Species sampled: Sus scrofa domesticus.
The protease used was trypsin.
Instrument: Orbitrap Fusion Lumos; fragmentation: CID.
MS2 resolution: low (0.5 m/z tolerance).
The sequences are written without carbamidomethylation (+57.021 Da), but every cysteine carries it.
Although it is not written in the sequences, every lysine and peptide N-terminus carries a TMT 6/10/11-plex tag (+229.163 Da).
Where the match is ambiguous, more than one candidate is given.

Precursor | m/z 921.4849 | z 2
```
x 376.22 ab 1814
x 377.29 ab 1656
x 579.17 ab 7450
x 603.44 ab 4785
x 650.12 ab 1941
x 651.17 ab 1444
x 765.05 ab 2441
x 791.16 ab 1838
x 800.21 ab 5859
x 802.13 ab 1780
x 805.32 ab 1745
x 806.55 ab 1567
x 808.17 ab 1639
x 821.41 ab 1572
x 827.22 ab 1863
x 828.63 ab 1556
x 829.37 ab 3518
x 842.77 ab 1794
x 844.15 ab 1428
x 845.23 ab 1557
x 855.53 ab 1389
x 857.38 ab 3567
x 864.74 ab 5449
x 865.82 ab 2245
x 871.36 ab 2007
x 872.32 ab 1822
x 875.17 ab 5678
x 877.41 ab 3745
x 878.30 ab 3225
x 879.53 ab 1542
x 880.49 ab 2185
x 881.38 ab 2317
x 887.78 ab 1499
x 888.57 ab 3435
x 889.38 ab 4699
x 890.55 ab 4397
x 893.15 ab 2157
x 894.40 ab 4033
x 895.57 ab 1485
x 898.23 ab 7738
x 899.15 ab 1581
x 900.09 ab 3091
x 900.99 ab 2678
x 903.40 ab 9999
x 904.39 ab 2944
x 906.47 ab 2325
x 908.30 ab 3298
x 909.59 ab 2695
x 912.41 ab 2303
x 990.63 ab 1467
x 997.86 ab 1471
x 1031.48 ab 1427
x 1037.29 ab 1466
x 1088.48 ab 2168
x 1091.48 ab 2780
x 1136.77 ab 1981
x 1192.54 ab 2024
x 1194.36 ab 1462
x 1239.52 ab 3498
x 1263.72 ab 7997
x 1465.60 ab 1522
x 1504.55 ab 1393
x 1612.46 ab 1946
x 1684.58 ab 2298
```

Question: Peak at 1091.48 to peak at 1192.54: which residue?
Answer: The residue matching the gap of 101.06 is threonine (T), residue mass 101.05.

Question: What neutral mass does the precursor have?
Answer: 1840.955 Da = 2 × (m/z − 1.00728).

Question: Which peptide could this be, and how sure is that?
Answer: FSDATGQTSDLNK
Chance of being right: 0.99

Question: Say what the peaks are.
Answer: y1 376.22, b3 579.17, y3 603.44, b4 650.12, y5 805.32, y6 906.47, precursor-H2O²⁺ 912.41, b8 1037.29, y8 1091.48, y9 1192.54, b10 1239.52, y10 1263.72, y12 1465.60